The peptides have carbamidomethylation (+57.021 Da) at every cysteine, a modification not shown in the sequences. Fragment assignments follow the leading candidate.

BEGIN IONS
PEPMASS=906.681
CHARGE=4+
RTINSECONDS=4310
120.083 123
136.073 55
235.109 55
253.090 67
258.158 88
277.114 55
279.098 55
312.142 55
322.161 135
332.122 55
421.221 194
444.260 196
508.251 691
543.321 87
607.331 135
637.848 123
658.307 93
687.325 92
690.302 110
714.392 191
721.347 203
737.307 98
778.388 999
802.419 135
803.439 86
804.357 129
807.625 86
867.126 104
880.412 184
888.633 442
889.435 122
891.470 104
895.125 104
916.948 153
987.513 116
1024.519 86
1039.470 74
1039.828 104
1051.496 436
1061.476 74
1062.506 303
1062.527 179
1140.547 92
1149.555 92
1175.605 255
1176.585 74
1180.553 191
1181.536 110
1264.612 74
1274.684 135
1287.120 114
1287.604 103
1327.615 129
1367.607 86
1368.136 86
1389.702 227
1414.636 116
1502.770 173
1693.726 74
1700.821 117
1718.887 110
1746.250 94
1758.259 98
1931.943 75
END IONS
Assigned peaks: {"imm. F": 120.083, "int SF": 235.109, "b2+": 253.090, "y2-CH4SO+": 258.158, "int DY": 279.098, "y2+": 322.161, "y3+": 421.221, "y4-CH4SO+": 444.260, "y4+": 508.251, "y5-CH4SO+": 543.321, "y5+": 607.331, "b11++": 637.848, "y7-CH4SO+": 714.392, "y7+": 778.388, "b14++": 802.419, "y8+": 891.470, "b17++": 916.948, "b28+++": 1039.470, "y9+": 1051.496, "y19++": 1061.476, "b9+": 1062.527, "b21-NH3++": 1140.547, "b10+": 1175.605, "y10+": 1180.553, "b11+": 1274.684, "b23++": 1287.120, "y11+": 1327.615, "b12+": 1389.702, "y12+": 1414.636, "b13+": 1502.770, "b15-H2O+": 1700.821, "b15+": 1718.887, "b18+": 1931.943}
Match: DHDKPIQEVIVDLTDGGVDYSFECIGNVSVM(+15.99)R
Confidence: near certain, 99%
Mods: oxidation on M31
Elemental formula: C155H243N41O55S2
Precursor neutral mass: 3622.695 Da
Order taken from the database: D1-H2, D3-V9, D19-Y20, G26-N27, M31-R32

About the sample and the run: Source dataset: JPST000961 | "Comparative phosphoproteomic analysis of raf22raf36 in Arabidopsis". organism=Arabidopsis thaliana. Protein cleavage by trypsin. MS used: TripleTOF 5600.